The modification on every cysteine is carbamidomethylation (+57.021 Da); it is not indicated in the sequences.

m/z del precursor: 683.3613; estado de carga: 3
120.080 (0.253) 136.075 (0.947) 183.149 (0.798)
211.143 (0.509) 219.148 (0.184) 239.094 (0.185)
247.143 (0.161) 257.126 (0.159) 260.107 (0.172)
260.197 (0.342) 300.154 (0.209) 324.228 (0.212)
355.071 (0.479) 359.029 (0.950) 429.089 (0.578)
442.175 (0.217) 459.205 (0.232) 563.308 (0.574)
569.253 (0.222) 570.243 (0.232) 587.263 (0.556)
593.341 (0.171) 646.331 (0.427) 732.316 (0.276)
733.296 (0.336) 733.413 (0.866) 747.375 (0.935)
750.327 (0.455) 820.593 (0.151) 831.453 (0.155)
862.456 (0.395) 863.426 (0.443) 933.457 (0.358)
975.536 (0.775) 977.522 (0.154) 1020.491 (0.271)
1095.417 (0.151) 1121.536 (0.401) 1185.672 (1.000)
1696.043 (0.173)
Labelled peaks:
136.075  immonium Y
183.149  int IP-CO
211.143  int IP
257.126  int QQ
260.107  int MQ
260.197  y2
300.154  int LEG
324.228  int IPI
442.175  b4-NH3
459.205  b4
563.308  y5
569.253  b5-H2O
570.243  b5-NH3
587.263  b5
593.341  y11++
732.316  b6-H2O
733.296  b6-NH3
733.413  y7
750.327  b6
862.456  y8
975.536  y9
1185.672  y11
Candidate sequences:
* QAMQQYIPILEGISTDLK 99%
PTMs: none
Explained intensity: 60%
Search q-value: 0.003
Order not shown by the fragments: Q1-Q4, P8-I9, G12-I13, S14-D16, L17-K18

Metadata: Digestion was done with trypsin. The fragmentation method was HCD, and the measurements were made on Q Exactive HF.